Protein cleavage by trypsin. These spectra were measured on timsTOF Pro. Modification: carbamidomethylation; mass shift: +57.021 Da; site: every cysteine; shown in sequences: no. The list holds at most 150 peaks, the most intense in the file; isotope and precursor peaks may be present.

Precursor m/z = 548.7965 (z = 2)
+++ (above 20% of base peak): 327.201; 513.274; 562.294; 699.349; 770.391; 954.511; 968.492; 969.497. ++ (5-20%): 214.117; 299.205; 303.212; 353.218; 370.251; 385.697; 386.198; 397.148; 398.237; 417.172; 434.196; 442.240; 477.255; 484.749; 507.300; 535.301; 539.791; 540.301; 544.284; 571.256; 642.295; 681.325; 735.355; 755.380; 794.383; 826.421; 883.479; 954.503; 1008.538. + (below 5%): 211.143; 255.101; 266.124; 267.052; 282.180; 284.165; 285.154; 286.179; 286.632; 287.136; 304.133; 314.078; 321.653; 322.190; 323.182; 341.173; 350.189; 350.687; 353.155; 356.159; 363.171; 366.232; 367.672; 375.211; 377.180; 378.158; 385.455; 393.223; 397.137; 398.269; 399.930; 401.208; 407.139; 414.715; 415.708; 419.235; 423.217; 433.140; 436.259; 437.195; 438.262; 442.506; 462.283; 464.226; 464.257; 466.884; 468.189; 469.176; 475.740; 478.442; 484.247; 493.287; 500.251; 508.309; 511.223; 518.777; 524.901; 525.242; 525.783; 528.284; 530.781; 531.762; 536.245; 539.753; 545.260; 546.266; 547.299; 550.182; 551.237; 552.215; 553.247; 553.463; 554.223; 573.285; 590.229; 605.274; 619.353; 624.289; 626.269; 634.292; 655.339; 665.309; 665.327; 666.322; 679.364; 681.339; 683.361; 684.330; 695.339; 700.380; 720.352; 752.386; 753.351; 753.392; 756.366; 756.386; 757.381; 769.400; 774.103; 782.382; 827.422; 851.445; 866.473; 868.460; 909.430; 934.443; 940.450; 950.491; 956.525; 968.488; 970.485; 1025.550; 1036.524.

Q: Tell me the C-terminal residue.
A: Lysine (K).

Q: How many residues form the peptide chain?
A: Peptide length = 11 residues.

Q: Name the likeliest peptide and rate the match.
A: AAALAHGSDRK
Match confidence: high, 99%

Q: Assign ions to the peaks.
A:
mz,ion
214.117,b3
266.124,internal AHG
299.205,a4
303.212,y2
327.201,b4
341.173,y6-H2O^2
353.155,internal AHGS
377.180,y7-NH3^2
385.697,y7^2
393.223,internal ALAH
397.148,internal HGSD
398.237,b5
401.208,y3-NH3
442.240,y8^2
475.740,b10^2
507.300,a6
513.274,y10^2
535.301,b6
539.791,prec-H2O^2
544.284,y5-H2O
545.260,y5-NH3
562.294,y5
681.339,y6-H2O
699.349,y6
752.386,y7-H2O
753.351,y7-NH3
770.391,y7
794.383,b9
883.479,y8
950.491,b10
954.511,y9
1008.538,y10-NH3
1025.550,y10